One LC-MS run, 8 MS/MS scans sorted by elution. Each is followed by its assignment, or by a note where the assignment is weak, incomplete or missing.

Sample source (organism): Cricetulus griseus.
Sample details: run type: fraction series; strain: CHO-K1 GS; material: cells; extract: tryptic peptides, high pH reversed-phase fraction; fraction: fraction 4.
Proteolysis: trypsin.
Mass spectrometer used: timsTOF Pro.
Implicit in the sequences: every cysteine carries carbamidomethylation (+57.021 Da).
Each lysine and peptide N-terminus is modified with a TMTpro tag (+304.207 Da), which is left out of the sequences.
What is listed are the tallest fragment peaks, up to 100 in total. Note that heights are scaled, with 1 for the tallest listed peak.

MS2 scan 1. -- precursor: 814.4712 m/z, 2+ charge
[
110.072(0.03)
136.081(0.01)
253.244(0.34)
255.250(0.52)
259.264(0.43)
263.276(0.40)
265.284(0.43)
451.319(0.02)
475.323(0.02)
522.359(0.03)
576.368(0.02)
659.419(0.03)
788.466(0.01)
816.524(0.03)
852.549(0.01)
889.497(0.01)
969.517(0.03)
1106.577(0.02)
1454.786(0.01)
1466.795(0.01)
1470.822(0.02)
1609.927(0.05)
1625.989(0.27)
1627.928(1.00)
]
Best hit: AVTYTEHAK (90%)
Molecular formula: C61[13C]14H120N14[15N]4O21 | Monoisotopic mass: 1626.9227 Da | Precursor mass error: +3.2 ppm | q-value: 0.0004 | Order taken from the database: A1-V2
Ions assigned: 451.319 y1, 522.359 y2, 659.419 y3, 788.466 y4, 889.497 y5, 475.323 b2, 576.368 b3, 969.517 b6, 1106.577 b7, 1627.928 p, 110.072 imm H

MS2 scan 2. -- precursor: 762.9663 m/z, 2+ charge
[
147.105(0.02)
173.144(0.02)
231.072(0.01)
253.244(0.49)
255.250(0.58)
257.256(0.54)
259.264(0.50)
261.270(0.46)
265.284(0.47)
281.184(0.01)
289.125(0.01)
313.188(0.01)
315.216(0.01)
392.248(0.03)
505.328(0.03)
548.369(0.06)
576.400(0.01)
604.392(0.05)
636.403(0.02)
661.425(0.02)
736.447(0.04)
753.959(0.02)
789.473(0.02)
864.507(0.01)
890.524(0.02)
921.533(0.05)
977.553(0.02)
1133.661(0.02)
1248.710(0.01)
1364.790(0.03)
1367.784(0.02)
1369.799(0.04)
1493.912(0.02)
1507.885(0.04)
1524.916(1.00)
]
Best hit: SLVGQTSPK (90%)
Molecular formula: C55[13C]14H119N13[15N]4O20 | Monoisotopic mass: 1523.9168 Da | Precursor mass error: +0.8 ppm | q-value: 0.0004 | Order taken from the database: P8-K9
Ions assigned: 548.369 y2, 736.447 y4, 864.507 y5, 921.533 y6, 392.248 b1, 505.328 b2, 604.392 b3, 661.425 b4, 789.473 b5, 890.524 b6, 977.553 b7, 576.400 a3, 753.959 p-H2O(2+), 1524.916 p

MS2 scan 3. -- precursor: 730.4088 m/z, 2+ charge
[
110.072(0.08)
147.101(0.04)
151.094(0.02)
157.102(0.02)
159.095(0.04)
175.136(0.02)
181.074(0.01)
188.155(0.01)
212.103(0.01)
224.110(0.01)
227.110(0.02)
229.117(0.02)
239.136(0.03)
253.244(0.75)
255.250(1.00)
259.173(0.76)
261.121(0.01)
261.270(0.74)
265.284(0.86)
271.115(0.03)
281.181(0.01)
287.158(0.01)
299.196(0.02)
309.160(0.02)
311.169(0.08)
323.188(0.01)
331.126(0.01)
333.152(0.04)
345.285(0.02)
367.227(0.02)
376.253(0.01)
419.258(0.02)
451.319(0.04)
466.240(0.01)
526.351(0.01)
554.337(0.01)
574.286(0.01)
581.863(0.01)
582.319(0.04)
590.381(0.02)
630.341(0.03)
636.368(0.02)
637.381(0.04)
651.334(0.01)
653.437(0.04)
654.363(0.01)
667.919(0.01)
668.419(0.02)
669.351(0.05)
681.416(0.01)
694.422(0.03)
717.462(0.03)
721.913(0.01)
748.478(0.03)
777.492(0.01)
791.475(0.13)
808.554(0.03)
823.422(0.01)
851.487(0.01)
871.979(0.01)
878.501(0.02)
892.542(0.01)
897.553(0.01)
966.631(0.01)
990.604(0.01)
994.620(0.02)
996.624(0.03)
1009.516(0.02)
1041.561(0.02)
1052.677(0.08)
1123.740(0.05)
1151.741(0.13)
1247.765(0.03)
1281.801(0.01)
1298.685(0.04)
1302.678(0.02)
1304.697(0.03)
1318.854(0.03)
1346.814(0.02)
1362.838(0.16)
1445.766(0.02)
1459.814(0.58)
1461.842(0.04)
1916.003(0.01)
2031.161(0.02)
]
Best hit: NYSPGWK (85%); else anything else (15%)
Molecular formula: C56[13C]14H104N12[15N]4O17 | Monoisotopic mass: 1458.8116 Da | Precursor mass error: -5.9 ppm | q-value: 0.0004 | Order taken from the database: none
Ions assigned: 451.319 y1, 694.422 y3, 791.475 y4, 878.501 y5, 1041.561 y6, 419.258 b1, 582.319 b2, 669.351 b3, 823.422 b5, 1009.516 b6, 651.334 b3-H2O, 721.913 p-NH3(2+), 1459.814 p

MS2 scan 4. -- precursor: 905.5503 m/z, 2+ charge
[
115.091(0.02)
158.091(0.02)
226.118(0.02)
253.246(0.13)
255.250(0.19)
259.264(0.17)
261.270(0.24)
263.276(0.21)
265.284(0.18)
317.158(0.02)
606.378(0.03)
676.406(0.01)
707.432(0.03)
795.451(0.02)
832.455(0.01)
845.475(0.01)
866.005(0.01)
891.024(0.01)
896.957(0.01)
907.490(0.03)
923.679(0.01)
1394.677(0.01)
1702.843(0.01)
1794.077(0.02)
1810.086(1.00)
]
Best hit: TTVTPQIINSK (45%); else anything else (55%)
Ions assigned: 606.378 b3, 707.432 b4, 1810.086 p

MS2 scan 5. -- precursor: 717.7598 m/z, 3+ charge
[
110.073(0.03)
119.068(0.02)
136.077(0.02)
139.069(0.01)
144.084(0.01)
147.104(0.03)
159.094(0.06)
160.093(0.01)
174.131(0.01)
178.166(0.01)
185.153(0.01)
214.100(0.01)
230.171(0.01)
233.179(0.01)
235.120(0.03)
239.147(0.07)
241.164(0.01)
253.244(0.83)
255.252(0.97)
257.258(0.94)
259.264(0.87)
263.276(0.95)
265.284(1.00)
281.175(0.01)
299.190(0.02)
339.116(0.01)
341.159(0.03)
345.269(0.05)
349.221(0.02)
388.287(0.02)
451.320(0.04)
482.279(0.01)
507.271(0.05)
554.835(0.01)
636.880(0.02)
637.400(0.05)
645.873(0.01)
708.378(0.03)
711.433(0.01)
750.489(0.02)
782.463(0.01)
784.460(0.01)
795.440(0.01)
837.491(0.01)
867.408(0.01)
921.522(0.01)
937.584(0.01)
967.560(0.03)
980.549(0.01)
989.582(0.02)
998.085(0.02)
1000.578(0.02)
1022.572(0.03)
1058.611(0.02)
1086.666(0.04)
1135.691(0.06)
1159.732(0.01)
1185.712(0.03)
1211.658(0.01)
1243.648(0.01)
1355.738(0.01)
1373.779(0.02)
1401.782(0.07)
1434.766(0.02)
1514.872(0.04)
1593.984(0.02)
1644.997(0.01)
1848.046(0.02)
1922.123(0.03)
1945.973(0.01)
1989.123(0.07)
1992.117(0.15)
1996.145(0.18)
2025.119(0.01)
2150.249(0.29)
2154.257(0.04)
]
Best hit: SDKFVSELWK (70%); else anything else (30%)
Ions assigned: 451.320 y1, 637.400 y2, 750.489 y3, 1644.997 y8, 507.271 b2, 1185.712 b5, 636.880 b6(2+), 1401.782 b7, 1514.872 b8, 159.094 imm W

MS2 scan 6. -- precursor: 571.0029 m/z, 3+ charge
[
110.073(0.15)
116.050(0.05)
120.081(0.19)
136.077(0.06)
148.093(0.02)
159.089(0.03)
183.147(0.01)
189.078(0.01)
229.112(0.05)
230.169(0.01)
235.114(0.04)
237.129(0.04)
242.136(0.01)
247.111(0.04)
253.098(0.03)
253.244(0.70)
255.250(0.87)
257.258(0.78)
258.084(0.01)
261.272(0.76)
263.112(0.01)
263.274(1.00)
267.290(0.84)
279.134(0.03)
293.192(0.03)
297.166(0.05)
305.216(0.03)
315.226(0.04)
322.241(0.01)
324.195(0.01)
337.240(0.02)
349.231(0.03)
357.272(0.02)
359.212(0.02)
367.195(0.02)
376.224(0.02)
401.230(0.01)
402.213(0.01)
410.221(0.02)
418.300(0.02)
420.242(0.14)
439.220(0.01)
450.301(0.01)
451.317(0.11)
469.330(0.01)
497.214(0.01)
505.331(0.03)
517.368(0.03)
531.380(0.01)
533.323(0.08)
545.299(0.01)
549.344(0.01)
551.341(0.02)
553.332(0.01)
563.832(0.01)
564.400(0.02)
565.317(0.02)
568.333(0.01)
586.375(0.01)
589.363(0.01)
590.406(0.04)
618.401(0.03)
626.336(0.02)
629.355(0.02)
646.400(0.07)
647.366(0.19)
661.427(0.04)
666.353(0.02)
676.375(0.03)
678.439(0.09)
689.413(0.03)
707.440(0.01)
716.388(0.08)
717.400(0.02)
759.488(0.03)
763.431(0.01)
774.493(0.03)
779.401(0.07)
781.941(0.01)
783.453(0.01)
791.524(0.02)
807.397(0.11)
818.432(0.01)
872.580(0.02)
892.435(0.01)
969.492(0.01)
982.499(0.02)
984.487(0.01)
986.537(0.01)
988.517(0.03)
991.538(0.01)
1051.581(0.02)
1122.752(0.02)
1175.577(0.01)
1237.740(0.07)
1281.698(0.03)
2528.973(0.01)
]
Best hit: DLNCIINLK (90%)
Molecular formula: C63[13C]14H133N15[15N]4O21S | Monoisotopic mass: 1709.9995 Da | Precursor mass error: -7.4 ppm | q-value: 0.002 | Order taken from the database: none
Ions assigned: 451.317 y1, 564.400 y2, 678.439 y3, 791.524 y4, 420.242 b1, 533.323 b2, 647.366 b3, 807.397 b4, 661.427 y3-NH3, 774.493 y4-NH3, 629.355 b3-H2O, 505.331 a2, 779.401 a4

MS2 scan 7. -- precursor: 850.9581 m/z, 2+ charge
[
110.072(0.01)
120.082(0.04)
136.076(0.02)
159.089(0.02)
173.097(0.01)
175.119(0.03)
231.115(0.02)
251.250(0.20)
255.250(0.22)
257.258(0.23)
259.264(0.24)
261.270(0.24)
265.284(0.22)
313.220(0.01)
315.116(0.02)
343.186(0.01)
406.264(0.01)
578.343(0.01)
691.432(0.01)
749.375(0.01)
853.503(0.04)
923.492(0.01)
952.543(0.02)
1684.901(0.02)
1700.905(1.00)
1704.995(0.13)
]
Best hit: SSVIFNPCLFGR (85%); else anything else (15%)
Molecular formula: C71[13C]7H122N18[15N]2O20S | Monoisotopic mass: 1699.9041 Da | Precursor mass error: -1.4 ppm | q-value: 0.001 | Order taken from the database: S1-V3, F5-N6, P7-G11
Ions assigned: 175.119 y1, 749.375 y6, 578.343 b3, 691.432 b4, 952.543 b6, 1700.905 p, 120.082 imm F

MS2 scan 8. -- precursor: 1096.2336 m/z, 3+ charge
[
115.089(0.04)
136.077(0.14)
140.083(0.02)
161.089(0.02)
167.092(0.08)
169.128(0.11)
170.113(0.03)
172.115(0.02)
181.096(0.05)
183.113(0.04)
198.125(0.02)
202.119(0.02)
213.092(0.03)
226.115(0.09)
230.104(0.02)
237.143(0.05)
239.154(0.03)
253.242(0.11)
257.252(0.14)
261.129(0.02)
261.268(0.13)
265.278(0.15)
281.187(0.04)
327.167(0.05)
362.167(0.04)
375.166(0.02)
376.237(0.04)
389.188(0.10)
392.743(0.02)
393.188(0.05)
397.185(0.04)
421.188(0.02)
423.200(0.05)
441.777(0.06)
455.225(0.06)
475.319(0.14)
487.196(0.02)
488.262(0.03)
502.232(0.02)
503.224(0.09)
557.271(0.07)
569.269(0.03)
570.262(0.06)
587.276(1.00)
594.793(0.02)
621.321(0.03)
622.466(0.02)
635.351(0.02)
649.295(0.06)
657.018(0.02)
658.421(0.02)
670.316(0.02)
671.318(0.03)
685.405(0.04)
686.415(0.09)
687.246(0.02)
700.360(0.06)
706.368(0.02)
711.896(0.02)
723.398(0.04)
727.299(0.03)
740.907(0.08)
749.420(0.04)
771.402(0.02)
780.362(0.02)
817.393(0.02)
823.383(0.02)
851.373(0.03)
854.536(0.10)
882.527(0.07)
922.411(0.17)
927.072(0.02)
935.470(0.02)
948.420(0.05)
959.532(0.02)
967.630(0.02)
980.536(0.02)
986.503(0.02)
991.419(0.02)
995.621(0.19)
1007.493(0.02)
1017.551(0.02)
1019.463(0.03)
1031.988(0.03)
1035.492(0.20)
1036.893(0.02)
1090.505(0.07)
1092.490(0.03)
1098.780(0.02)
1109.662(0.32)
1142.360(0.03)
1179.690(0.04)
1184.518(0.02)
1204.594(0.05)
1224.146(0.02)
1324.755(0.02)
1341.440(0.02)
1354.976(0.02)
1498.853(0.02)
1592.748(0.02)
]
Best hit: AVPNPVINPYQPAPPSGYFMAAIPQTQN (90%)
Molecular formula: C145[13C]7H229N35[15N]2O42S | Monoisotopic mass: 3285.6817 Da | Precursor mass error: -0.8 ppm | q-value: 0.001 | Order taken from the database: A1-V2, P3-N4, P5-V6, P9-A21, P24-Q25, T26-N28
Ions assigned: 362.167 y3, 587.276 y5, 700.360 y6, 771.402 y7, 475.319 b2, 686.415 b4, 882.527 b6, 995.621 b7, 1109.662 b8, 569.269 y5-H2O, 658.421 a4, 854.536 a6, 967.630 a7, 327.167 internal-PQT, 375.166 internal-NPY, 421.188 internal-FMAA, 455.225 internal-PQTQ, 502.232 internal-PPSGY, 503.224 internal-NPYQ, 557.271 internal-PYQPA, 635.351 internal-PNPVIN, 649.295 internal-PPSGYF, 136.077 imm Y